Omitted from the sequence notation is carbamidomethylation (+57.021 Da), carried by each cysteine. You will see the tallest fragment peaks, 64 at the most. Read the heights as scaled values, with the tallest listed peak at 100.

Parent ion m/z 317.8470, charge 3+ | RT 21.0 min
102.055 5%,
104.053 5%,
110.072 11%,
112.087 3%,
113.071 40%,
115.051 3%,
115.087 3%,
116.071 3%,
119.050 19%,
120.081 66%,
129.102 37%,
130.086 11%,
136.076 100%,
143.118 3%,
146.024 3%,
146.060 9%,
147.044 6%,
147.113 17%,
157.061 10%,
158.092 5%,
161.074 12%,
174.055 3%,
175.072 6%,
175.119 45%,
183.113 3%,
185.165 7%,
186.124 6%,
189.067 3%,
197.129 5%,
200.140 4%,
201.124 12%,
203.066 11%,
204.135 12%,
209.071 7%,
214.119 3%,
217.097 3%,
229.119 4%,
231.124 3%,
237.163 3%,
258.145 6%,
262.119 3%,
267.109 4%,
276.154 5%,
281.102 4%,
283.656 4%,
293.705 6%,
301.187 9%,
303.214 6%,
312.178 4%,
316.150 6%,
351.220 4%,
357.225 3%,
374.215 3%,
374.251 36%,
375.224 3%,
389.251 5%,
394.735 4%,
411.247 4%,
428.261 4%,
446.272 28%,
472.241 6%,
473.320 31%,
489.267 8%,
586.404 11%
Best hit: YSDLVAKR
Assignment confidence: near certain, 99%
Other candidates: n/a
Error: +0.7 ppm; Share of listed intensity explained: 36%; Neutral mass: 950.519 Da; Order not fixed by the main ion series: none
Fragment annotation: 112.087 imm R-NH3; 136.076 imm Y; 158.092 y1-NH3; 175.119 y1; 237.163 y4^2; 293.705 y5^2; 303.214 y2; 316.150 internal-SDL; 351.220 y6^2; 357.225 y3-NH3; 374.251 y3; 394.735 y7^2; 473.320 y4; 586.404 y5

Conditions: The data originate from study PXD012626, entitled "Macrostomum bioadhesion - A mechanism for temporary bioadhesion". The sample derives from Macrostomum lignano. Experimental condition: strain: DV1. Proteolysis: trypsin. Which instrument and fragmentation? Q Exactive and HCD.